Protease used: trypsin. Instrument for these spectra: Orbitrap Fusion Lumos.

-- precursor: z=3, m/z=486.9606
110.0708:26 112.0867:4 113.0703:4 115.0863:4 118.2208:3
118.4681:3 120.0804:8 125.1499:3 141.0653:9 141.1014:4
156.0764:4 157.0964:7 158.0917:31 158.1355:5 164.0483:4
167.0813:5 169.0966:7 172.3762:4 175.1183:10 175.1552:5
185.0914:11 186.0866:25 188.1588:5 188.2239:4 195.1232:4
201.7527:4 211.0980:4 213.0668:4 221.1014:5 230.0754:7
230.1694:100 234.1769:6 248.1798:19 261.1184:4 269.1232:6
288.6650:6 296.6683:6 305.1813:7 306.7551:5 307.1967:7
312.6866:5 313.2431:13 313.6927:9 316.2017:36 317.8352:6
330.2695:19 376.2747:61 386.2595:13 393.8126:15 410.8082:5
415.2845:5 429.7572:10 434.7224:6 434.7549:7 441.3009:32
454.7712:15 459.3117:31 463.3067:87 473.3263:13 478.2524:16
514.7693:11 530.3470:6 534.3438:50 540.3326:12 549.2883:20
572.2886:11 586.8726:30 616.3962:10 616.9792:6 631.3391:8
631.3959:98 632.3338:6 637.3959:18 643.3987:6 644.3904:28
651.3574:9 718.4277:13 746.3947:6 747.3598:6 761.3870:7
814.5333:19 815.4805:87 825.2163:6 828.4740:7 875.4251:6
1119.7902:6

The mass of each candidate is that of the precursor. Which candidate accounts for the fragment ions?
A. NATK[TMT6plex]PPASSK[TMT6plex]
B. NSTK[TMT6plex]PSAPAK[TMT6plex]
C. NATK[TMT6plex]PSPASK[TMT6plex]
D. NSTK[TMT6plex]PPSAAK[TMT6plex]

C

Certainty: 99%
Ion assignments: internal-PA-CO (141.1014) | internal-PS-CO (157.0964) | a2 (158.0917) | internal-PS-H2O (167.0813) | internal-PA (169.0966) | internal-PS (185.0914) | b2 (186.0866) | cleaved tag (230.1694) | b3-H2O (269.1232) | y4-H2O 2+ (307.1967) | b4-H2O 2+ (313.6927) | y4 2+ (316.2017) | y1 (376.2747) | internal-TK[TMT6plex]-H2O (441.3009) | internal-TK[TMT6plex] (459.3117) | y2 (463.3067) | internal-ATK[TMT6plex] (530.3470) | y3 (534.3438) | y7 2+ (586.8726) | a4 (616.3962) | y4 (631.3959) | y8 2+ (637.3959) | internal-TK[TMT6plex]PS (643.3987) | b4 (644.3904) | y5 (718.4277) | y6 (815.4805) | b6 (828.4740)